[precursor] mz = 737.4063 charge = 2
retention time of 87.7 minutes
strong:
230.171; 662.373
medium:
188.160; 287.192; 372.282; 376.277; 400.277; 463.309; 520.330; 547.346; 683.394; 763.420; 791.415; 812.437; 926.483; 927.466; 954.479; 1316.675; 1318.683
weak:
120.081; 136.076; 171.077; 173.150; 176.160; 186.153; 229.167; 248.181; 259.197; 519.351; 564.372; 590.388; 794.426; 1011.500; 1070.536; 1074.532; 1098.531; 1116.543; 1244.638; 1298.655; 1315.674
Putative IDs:
#1 (+229.16)-GLFDEYGSK(+229.16): 99%
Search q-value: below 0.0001 | Protein match: Endoplasmin (Hsp90b1, P08113) | Order taken from the database: none
Matched peaks: 120.081 F immonium, 136.076 Y immonium, 230.171 tag ion, 259.197 a1, 287.192 b1, 372.282 a2, 376.277 y1, 400.277 b2, 463.309 y2, 519.351 a3, 520.330 y3, 547.346 b3, 662.373 b4, 683.394 y4, 763.420 a5, 791.415 b5, 794.426 y5-H2O, 812.437 y5, 926.483 a6, 927.466 y6, 954.479 b6, 1011.500 b7, 1070.536 a8, 1074.532 y7, 1098.531 b8

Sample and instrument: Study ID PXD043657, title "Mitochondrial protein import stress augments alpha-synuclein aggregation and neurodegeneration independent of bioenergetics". The sample is from Mus musculus. Sample details: material: spinal cord, Triton X-100 insoluble fraction; extract: 0.5% Triton X-100 insoluble fraction. Protein digestion was performed with trypsin. Analysis was carried out on Orbitrap Fusion Lumos.